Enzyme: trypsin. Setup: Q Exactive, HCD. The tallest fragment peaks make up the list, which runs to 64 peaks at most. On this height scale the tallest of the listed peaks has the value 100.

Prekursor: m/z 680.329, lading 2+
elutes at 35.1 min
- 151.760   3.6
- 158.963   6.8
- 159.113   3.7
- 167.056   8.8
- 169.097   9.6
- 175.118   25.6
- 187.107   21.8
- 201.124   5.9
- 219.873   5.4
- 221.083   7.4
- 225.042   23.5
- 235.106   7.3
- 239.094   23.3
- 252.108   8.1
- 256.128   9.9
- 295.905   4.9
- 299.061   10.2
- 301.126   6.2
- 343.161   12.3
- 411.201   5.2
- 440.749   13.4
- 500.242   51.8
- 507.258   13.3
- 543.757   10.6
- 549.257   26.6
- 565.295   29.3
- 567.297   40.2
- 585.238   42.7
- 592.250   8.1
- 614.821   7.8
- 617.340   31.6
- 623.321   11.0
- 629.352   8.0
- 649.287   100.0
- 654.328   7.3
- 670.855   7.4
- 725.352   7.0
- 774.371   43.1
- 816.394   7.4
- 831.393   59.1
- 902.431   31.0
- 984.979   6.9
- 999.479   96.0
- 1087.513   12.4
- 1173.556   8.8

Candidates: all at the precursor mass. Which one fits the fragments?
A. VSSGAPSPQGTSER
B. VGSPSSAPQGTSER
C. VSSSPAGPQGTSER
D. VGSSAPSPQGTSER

Answer: C
Tally of matched b and y ions: 6 for A, 3 for B, 10 for C and 3 for D.

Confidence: secure, 99%
Ions assigned: 159.113 -> a(2) | 169.097 -> b(2)-H2O | 175.118 -> y(1) | 187.107 -> b(2) | 256.128 -> b(3)-H2O | 343.161 -> b(4)-H2O | 500.242 -> y(10)^2+ | 543.757 -> y(11)^2+ | 549.257 -> y(5) | 774.371 -> y(7) | 831.393 -> y(8) | 902.431 -> y(9) | 999.479 -> y(10) | 1173.556 -> y(12)